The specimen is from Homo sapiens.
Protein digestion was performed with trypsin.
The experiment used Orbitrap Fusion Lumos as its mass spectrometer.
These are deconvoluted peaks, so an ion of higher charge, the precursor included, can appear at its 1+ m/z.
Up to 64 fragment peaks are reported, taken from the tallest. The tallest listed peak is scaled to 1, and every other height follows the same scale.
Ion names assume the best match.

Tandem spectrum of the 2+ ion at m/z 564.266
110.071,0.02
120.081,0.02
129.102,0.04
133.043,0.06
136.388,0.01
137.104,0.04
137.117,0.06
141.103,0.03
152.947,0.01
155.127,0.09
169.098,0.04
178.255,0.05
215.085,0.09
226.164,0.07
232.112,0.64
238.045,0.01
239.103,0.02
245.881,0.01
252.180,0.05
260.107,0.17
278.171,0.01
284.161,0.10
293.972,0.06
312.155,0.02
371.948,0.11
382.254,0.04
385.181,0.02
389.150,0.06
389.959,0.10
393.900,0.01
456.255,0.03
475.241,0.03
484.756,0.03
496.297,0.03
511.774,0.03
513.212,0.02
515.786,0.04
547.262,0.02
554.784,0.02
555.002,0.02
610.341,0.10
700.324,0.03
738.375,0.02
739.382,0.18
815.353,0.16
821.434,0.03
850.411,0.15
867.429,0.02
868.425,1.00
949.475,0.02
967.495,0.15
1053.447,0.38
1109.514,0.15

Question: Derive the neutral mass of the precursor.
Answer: 1126.517 Da. Working: subtract the proton mass 1.00728 from the m/z, then multiply by 2.

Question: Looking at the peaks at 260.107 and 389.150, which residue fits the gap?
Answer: The gap equals 129.043 and corresponds to glutamate (E), which has a residue mass of 129.043.

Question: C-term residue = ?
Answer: Lysine, i.e. K.

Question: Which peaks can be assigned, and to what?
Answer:
| m/z | ion |
|---|---|
| 155.127 | y1 +K[+8.0142] |
| 226.164 | y2 +A |
| 382.254 | y4 +GV |
| 496.297 | y5 +N |
| 610.341 | y6 +N |
| 739.382 | y7 +E |
| 868.425 | y8 +E |
| 967.495 | y9 +V |
| 260.107 | b2 +C[+57.0215]V |
| 389.150 | b3 +E |
| 137.117 | y1-18 |
| 850.411 | y8-18 |
| 949.475 | y9-18 |
| 475.241 | y9-18^2 |
| 133.043 | a1 |
| 232.112 | a2 |
| 385.181 | NNGV internal |

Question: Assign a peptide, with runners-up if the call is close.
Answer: C[+57.0215]VEENNGVAK[+8.0142] [secure, 99%]